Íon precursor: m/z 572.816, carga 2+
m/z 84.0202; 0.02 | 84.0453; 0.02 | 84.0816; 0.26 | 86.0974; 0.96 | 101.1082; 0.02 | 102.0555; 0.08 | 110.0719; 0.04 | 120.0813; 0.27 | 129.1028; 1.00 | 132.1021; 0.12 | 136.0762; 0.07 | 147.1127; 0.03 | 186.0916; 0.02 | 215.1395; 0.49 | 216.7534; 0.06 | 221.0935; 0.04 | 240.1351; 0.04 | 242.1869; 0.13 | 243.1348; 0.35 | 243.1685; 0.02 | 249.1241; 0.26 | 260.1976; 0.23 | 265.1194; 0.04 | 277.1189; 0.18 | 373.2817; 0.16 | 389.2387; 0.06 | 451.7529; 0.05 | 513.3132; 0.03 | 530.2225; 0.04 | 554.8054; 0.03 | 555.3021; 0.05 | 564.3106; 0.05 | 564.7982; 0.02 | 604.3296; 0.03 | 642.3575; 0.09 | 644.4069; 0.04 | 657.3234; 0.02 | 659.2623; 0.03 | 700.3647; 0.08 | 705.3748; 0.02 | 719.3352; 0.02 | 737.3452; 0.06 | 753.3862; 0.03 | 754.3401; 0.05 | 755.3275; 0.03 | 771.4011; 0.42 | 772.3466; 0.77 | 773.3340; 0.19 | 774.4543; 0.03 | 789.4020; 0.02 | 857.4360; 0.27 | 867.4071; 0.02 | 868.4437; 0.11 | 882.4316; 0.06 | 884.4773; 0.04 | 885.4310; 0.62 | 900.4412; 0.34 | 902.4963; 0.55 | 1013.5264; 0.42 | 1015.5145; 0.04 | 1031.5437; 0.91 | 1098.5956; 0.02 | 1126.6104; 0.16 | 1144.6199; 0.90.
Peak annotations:
86.0974: L/I immonium
1031.5437: y8
1144.6199: parent
772.3466: b6
885.4310: b7
902.4963: y7
215.1395: a2
1013.5264: b8
243.1348: b2
857.4360: a7
84.0816: K-NH3 immonium
260.1976: y2
373.2817: y3
242.1869: y2-H2O
132.1021: y1
102.0555: E immonium
451.7529: y7(2+)
754.3401: b6-H2O
564.3106: parent-NH3(2+)
644.4069: y5
530.2225: internal-EERD
884.4773: y7-H2O
513.3132: internal-RDLK
755.3275: b6-NH3
243.1685: y2-NH3
101.1082: K immonium
657.3234: b5
84.0453: E-H2O immonium
Interpretation: LEEERDLKI 99%
Mods: none; Monoisotopic mass: 1143.6136 Da; Share of listed intensity explained: 65%; Backbone bonds with an ion: 7 of 8; Neutral mass: 1143.617 Da; Residues the ladder does not order: none

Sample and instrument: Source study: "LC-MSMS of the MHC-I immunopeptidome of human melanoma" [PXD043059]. The sample was prepared from Homo sapiens. Recorded for this sample: extract: MHC class I immunoprecipitated peptides. Digestion enzyme: none used. Mass spectrometer used: orbitrap.